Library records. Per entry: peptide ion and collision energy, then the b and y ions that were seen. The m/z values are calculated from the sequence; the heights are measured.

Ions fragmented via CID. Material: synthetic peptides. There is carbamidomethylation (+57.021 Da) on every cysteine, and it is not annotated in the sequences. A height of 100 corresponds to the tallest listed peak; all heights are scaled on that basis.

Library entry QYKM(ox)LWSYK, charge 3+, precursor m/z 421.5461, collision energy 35
BEGIN PEAKS
292.129=18 b2
397.208=100 y3
486.255=18 y7 2+
558.763=27 b8 2+
567.786=9 y8 2+
583.287=55 y4
END PEAKS

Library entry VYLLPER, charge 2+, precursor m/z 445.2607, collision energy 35
BEGIN PEAKS
263.139=44 b2
376.223=26 b3
395.727=2 y6 2+
401.214=38 y3
489.307=20 b4
514.298=31 y4
627.382=100 y5
790.446=4 y6
END PEAKS

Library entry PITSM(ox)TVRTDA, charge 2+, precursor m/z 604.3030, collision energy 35
BEGIN PEAKS
211.144=1 b2
306.130=5 y3
312.192=1 b3
399.224=16 b4
405.195=3 y7 2+
451.742=6 b8 2+
462.231=29 y4
502.266=7 b9 2+
546.259=8 b5
559.779=100 b10 2+
561.299=37 y5
647.307=2 b6
662.347=15 y6
746.375=10 b7
809.382=18 y7
902.476=17 b8
1003.524=4 b9
END PEAKS